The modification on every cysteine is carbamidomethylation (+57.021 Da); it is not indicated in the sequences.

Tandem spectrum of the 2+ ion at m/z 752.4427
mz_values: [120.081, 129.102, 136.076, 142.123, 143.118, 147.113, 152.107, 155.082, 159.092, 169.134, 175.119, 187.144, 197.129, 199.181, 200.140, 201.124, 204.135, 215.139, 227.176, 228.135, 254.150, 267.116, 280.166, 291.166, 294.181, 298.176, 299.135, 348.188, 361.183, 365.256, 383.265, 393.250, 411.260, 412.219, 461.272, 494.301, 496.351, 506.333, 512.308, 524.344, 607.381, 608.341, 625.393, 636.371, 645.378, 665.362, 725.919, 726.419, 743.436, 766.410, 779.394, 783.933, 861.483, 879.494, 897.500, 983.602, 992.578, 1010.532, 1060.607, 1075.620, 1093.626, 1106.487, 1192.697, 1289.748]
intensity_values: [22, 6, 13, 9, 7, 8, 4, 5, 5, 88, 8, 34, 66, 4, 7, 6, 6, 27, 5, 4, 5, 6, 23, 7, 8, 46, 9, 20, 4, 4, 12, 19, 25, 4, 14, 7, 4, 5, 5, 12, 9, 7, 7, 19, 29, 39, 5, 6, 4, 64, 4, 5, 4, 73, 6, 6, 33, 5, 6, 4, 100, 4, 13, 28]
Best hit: LTPVTILTGFLGSGK (0.99)
Modifications: none
Molecular formula: C70H118N16O20
Calculated mass: 1502.8708 Da
Precursor error: +0.0 ppm
Intensity explained: 77%
Cleavages seen: 13 of 14
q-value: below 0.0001
Precursor neutral mass: 1502.871 Da
Fragment matches: 120.081 is immonium F, 129.102 is y1-H2O+, 147.113 is y1+, 187.144 is a2+, 197.129 is b2-H2O+, 199.181 is IL-CO internal, 201.124 is VT internal, 204.135 is y2+, 215.139 is b2+, 227.176 is IL internal, 280.166 is TPV-H2O internal, 291.166 is y3+, 294.181 is b3-H2O+, 298.176 is TPV internal, 348.188 is y4+, 383.265 is a4+, 393.250 is b4-H2O+, 411.260 is b4+, 461.272 is y5+, 494.301 is b5-H2O+, 512.308 is b5+, 524.344 is PVTIL internal, 607.381 is b6-H2O+, 608.341 is y6+, 625.393 is b6+, 636.371 is y13-H2O++, 645.378 is y13++, 665.362 is y7+, 743.436 is precursor-H2O++, 766.410 is y8+, 861.483 is y9-H2O+, 879.494 is y9+, 992.578 is y10+, 1075.620 is y11-H2O+, 1093.626 is y11+, 1192.697 is y12+, 1289.748 is y13+

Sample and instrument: The biological material was derived from Cupriavidus necator H16. Experimental condition: strain: H16 (DSM 428); genome: GCA_000009285.2; material: whole cells; setting: chemostat steady state; medium: minimal medium, ammonium limitation (fructose carbon source); dilution rate: 0.25 per hour. The digesting enzyme was trypsin. For these measurements the instrument was Q Exactive HF and fragmentation was done by HCD.